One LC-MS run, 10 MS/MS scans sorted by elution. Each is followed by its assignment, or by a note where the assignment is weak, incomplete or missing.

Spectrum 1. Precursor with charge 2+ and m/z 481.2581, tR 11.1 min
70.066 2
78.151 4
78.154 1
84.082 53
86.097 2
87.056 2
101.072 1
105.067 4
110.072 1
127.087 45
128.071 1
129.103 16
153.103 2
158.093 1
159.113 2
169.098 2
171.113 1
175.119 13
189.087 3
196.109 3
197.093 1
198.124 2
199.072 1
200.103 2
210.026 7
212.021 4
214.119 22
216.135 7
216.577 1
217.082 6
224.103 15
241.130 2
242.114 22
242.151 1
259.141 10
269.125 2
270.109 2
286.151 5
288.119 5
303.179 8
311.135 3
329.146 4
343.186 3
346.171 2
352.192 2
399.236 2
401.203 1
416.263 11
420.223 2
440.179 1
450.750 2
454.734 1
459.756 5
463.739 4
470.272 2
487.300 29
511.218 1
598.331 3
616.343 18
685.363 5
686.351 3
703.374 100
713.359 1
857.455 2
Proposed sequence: SK[+43.0058]SEALQR
Certainty: 85%
Lower-ranked matches: [+43.0058]-SKSEALQR 5%
These differ only in where the modification sits.
Precursor mass error: +2.9 ppm
Bonds covered: 6 of 7
Species: Candidatus Nitrospira
Annotation, taking the likeliest candidate: 703.374 y6 | 487.300 y4 | 242.114 b2-NH3 | 616.343 y5 | 175.119 y1 | 416.263 y3 | 259.141 b2 | 303.179 y2 | 217.082 int(SE) | 288.119 int(SEA) | 286.151 y2-NH3 | 685.363 y6-H2O | 329.146 b3-NH3 | 189.087 int(SE-CO) | 598.331 y5-H2O | 343.186 y6-H2O++ | 686.351 y6-NH3 | 241.130 b2-H2O | 346.171 b3 | 86.097 immonium L/I | 270.109 int(SEA-H2O) | 352.192 y6++ | 857.455 y7-NH3 | 470.272 y4-NH3 | 399.236 y3-NH3 | 199.072 int(SE-H2O) | 158.093 y1-NH3 | 101.072 immonium Q | 401.203 int(SEAL) | 242.151 int(LQ)

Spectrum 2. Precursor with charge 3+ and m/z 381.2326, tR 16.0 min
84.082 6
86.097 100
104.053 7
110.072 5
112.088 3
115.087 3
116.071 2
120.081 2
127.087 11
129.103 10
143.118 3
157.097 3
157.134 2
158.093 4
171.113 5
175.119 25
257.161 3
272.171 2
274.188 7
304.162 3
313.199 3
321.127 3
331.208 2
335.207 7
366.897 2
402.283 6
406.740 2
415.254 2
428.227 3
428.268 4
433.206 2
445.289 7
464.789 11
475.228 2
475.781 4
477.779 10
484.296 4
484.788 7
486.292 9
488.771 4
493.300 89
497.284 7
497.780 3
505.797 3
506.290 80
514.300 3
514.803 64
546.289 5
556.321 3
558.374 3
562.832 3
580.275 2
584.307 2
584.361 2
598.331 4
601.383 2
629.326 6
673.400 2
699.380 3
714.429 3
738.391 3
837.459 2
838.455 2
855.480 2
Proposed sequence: LGVRDGVK[+43.0058]VR
Certainty: 85%
Lower-ranked matches: none
Precursor mass error: +2.8 ppm
Bonds covered: 7 of 9
Species: Candidatus Nitrospira
Annotation: 86.097 immonium L/I | 506.290 y9-NH3++ | 514.803 y9++ | 175.119 y1 | 129.103 int(GV-CO) | 477.779 y8-NH3++ | 486.292 y8++ | 445.289 y3 | 274.188 y2 | 171.113 b2 | 158.093 y1-NH3 | 598.331 b6 | 475.781 b9-NH3++ | 143.118 a2 | 157.097 int(GV) | 428.227 int(GVRD) | 257.161 y2-NH3 | 505.797 y9-H2O++ | 313.199 int(GVR) | 112.088 immonium R-NH3 | 699.380 y6-NH3 | 601.383 y5 | 855.480 y7-NH3

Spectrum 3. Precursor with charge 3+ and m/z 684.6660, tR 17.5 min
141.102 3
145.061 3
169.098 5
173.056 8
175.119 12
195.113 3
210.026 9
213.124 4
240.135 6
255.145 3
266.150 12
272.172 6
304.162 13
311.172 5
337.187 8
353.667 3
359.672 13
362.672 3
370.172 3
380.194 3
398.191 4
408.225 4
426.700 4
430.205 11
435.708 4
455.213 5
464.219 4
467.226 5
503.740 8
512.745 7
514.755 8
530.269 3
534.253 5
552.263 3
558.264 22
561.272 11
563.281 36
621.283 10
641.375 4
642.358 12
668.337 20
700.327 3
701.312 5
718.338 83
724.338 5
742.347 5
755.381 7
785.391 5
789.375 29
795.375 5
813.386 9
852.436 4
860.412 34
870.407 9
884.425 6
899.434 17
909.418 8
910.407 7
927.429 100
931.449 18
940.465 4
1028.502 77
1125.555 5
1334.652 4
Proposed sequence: [+43.0058]-ETRQPSAGGPPAAAPSTEER
Certainty: 90%
Lower-ranked matches: none
Precursor mass error: +4.6 ppm
Bonds covered: 16 of 19
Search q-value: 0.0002
Species: Candidatus Nitrospira
Annotation: 927.429 b9 | 718.338 y6 | 1028.502 y10 | 563.281 y11++ | 860.412 y8 | 789.375 y7 | 558.264 b4 | 931.449 y9 | 899.434 a9 | 359.672 y6++ | 304.162 y2 | 266.150 int(PPA) | 175.119 y1 | 561.272 b11++ | 430.205 b3 | 621.283 y5 | 813.386 b7 | 870.407 b8 | 514.755 y10++ | 173.056 b1 | 337.187 int(PPAA) | 503.740 b10-H2O++ | 909.418 b9-H2O | 910.407 b9-NH3 | 512.745 b10++ | 240.135 int(PAA) | 742.347 b6 | 724.338 b6-H2O | 795.375 b7-H2O | 1125.555 y11 | 455.213 b9-H2O++ | 785.391 a7 | 467.226 int(PSAGGP) | 701.312 y6-NH3 | 169.098 int(PA) | 534.253 y4 | 311.172 int(PAAA) | 398.191 b7-H2O++ | 435.708 b8++ | 940.465 y19++ | 426.700 b8-H2O++ | 408.225 int(PPAAA) | 464.219 b9++ | 1334.652 b14 | 195.113 int(PP) | 530.269 a4 | 700.327 y6-H2O | 141.102 int(PA-CO) | 552.263 b11-H2O++ | 145.061 a1 | 370.172 int(PSAGG) | 362.672 b6-H2O++

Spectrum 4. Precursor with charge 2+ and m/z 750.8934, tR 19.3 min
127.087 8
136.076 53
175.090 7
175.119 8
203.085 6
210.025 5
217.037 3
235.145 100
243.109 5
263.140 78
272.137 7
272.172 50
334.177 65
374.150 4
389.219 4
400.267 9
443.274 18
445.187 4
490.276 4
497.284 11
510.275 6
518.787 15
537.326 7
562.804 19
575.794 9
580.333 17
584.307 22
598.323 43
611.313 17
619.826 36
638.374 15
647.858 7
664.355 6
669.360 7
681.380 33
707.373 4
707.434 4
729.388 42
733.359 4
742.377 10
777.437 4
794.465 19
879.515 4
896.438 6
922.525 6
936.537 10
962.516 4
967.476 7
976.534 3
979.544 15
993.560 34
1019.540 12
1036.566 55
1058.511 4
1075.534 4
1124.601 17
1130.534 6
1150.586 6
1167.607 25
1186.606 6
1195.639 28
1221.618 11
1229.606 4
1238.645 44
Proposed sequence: YVAMGGQITHK[+43.0058]PR
Certainty: 90%
Lower-ranked matches: none
Precursor mass error: +3.7 ppm
Bonds covered: 12 of 12
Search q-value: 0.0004
Species: Candidatus Nitrospira
Annotation: 235.145 a2 | 263.140 b2 | 334.177 b3 | 1036.566 y9 | 136.076 immonium Y | 272.172 y2 | 1238.645 y11 | 619.826 y11++ | 681.380 y5 | 1167.607 y10 | 584.307 y10++ | 794.465 y6 | 443.274 y3 | 580.333 y4 | 611.313 y11-NH3++ | 518.787 y9++ | 979.544 y8 | 1019.540 y9-NH3 | 1221.618 y11-NH3 | 742.377 precursor-NH3++ | 575.794 y10-NH3++ | 175.119 y1 | 669.360 y12++ | 175.090 int(AM-CO) | 510.275 y9-NH3++ | 664.355 y5-NH3 | 1150.586 y10-NH3 | 203.085 int(AM) | 922.525 y7 | 243.109 int(GGQ) | 490.276 y8++ | 374.150 int(MGGQ) | 962.516 y8-NH3 | 1229.606 b11 | 777.437 y6-NH3 | 389.219 y6-NH3++ | 1058.511 b10

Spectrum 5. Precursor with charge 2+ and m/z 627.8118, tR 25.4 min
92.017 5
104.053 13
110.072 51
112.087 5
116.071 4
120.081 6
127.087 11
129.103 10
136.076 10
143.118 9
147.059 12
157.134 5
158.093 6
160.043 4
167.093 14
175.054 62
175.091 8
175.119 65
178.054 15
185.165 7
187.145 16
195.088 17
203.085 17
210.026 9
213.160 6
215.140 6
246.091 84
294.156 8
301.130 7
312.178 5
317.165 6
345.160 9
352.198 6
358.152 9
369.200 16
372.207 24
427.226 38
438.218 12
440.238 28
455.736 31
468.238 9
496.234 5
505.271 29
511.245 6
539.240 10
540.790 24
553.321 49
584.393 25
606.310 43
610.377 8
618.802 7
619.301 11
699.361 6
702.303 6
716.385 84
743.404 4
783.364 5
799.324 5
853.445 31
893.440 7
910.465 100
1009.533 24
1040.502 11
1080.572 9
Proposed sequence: [+43.0058]-MAVGHYLAGHR
Certainty: 90%
Lower-ranked matches: none
Precursor mass error: +0.2 ppm
Bonds covered: 10 of 10
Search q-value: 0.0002
Species: Candidatus Nitrospira
Annotation: 910.465 y8 | 716.385 y6 | 246.091 b2 | 175.119 y1 | 175.054 b1 | 110.072 immonium H | 553.321 y5 | 427.226 y7++ | 853.445 y7 | 455.736 y8++ | 505.271 y9++ | 440.238 y4 | 540.790 y10++ | 1009.533 y9 | 195.088 int(GH) | 369.200 y3 | 167.093 int(GH-CO) | 104.053 immonium M | 147.059 a1 | 619.301 precursor-NH3++ | 539.240 b5 | 136.076 immonium Y | 358.152 int(GHY) | 345.160 b3 | 1080.572 y10 | 294.156 int(VGH) | 893.440 y8-NH3 | 301.130 int(HY) | 618.802 precursor-H2O++ | 511.245 a5 | 158.093 y1-NH3 | 317.165 a3 | 702.303 b6 | 699.361 y6-NH3 | 312.178 y2 | 112.087 immonium R-NH3

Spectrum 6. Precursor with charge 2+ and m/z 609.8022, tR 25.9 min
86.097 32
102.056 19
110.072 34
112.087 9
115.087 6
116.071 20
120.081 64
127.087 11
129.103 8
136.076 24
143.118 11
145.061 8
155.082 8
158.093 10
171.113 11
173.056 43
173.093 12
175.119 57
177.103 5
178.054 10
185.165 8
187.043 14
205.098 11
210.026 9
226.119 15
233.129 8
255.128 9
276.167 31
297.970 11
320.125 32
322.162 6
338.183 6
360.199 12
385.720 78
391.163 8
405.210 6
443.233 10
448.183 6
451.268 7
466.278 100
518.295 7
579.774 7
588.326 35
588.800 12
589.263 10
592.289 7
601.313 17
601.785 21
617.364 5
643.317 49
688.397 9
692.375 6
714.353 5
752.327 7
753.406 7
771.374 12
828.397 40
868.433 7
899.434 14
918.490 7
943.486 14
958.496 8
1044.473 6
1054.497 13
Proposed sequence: FGEDYRIYR
Certainty: 90%
Lower-ranked matches: none
Precursor mass error: +5.7 ppm
Bonds covered: 6 of 8
Annotation: 385.720 y5++ | 120.081 immonium F | 175.119 y1 | 86.097 immonium L/I | 136.076 immonium Y | 102.056 immonium E | 1054.497 y8-NH3 | 205.098 b2 | 443.233 y6++ | 158.093 y1-NH3 | 112.087 immonium R-NH3 | 451.268 y3 | 753.406 y5-NH3 | 868.433 y6-NH3 | 338.183 y2 | 1044.473 b8 | 177.103 a2

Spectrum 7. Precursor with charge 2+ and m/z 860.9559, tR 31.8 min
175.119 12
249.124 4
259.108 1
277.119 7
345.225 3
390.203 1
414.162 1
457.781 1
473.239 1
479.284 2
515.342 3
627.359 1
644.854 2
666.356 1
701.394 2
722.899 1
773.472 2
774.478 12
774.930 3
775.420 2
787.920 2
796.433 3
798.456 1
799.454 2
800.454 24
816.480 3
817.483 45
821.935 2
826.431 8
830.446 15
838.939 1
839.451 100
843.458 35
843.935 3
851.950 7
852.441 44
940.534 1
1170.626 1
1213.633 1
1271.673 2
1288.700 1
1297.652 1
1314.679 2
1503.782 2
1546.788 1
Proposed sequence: EFITGSEAAK[+43.0058]EAIRR
Certainty: 40%
Lower-ranked matches: none
Annotation: 852.441 precursor-NH3++ | 175.119 y1 | 277.119 b2 | 851.950 precursor-H2O++ | 249.124 a2 | 796.433 y14++ | 515.342 y4 | 1314.679 y12-NH3 | 479.284 y8++ | 787.920 y14-NH3++ | 1213.633 y11-NH3 | 259.108 b2-H2O | 473.239 b4-H2O | 1546.788 b14 | 627.359 y5-NH3 | 666.356 y12++ | 390.203 b3 | 940.534 y8-NH3 | 722.899 y13++ | 798.456 y6-NH3

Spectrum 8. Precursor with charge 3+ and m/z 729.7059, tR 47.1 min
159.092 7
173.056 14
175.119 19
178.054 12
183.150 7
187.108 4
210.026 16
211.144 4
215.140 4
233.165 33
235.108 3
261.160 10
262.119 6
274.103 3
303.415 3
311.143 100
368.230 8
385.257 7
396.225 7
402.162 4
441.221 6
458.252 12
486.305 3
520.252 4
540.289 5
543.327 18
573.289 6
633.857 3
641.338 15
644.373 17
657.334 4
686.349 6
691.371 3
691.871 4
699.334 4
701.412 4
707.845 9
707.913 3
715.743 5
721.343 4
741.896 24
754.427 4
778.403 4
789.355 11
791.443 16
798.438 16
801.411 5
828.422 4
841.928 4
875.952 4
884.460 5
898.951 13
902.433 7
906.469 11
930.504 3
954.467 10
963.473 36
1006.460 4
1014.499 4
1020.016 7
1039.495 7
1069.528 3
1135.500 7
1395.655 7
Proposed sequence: FLENQLRDTYDFTGTPLR at M+1
Certainty: 99%
Lower-ranked matches: none
Bonds covered: 12 of 17
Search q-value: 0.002
Species: Candidatus Nitrospira
Annotation: 963.473 y16++ | 233.165 a2 | 175.119 y1 | 543.327 y5 | 644.373 y6 | 791.443 y7 | 898.951 y15++ | 906.469 y8 | 954.467 y16-H2O++ | 261.160 b2 | 368.230 y3-NH3 | 385.257 y3 | 396.225 y7++ | 1395.655 b11 | 1020.016 y17++ | 884.460 b7-NH3 | 841.928 y14++ | 1069.528 y9 | 486.305 y4

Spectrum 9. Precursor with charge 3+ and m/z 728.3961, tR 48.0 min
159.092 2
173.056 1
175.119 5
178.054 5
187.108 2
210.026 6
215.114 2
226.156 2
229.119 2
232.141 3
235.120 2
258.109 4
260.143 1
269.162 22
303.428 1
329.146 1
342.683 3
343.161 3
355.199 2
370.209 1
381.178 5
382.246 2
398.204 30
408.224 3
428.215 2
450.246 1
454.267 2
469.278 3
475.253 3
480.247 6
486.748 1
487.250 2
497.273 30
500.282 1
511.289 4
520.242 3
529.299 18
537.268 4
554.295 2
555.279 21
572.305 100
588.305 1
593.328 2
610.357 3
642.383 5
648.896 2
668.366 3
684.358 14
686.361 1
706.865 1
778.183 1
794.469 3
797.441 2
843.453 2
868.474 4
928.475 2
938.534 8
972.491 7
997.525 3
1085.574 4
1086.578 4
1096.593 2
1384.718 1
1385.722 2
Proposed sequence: RLWVSSNELVEAIPHFQR at M+2
Certainty: 90%
Lower-ranked matches: none
Bonds covered: 9 of 17
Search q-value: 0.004
Species: Candidatus Nitrospira
Annotation: 684.358 y5 | 972.491 b8 | 175.119 y1 | 1085.574 b9 | 1086.578 b9 M+1 | 868.474 y7 | 997.525 y8 | 342.683 y5++ | 487.250 b8++ M+1 | 843.453 b7 | 159.092 immonium W | 1385.722 b12 M+1 | 1096.593 y9 | 797.441 y6 | 486.748 b8++ | 450.246 y3 | 1384.718 b12

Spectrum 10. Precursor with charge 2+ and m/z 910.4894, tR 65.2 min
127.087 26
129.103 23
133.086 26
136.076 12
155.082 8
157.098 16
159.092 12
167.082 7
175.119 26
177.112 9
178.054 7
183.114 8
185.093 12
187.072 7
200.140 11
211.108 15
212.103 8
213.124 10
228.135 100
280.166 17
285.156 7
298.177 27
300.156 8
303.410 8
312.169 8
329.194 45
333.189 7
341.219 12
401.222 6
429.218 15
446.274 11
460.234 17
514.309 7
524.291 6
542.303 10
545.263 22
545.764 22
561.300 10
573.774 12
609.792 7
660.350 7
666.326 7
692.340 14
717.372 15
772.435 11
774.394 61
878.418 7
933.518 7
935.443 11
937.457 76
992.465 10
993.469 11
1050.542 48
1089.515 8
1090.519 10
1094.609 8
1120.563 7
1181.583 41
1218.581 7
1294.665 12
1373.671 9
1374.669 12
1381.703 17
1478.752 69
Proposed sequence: LNLPSLMLYGGSIMPGR at M+1
Certainty: 99%
Lower-ranked matches: none
Bonds covered: 13 of 16
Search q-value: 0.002
Species: Candidatus Nitrospira
Annotation: 228.135 b2 | 937.457 y9 | 1478.752 y14 | 774.394 y8 | 1050.542 y10 | 329.194 y3 | 1181.583 y11 | 298.177 int(LPS) | 127.087 int(PG-CO) | 175.119 y1 | 280.166 int(LPS-H2O) | 1381.703 y13 | 460.234 y4 | 157.098 int(PS-CO) | 429.218 int(PSLM) | 717.372 y7 | 211.108 b2-NH3 | 185.093 int(PS) | 136.076 immonium Y | 1294.665 y12 | 341.219 b3 | 200.140 a2 | 542.303 int(PSLML) | 155.082 int(PG) | 312.169 y3-NH3 | 660.350 y6 | 167.082 int(PS-H2O)

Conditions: The specimen is from Candidatus Nitrospira inopinata. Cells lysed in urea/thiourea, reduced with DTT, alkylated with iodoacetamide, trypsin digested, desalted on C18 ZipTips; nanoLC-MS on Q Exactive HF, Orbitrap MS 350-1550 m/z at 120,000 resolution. Digested with trypsin. Instrument and fragmentation method: Q Exactive HF, HCD.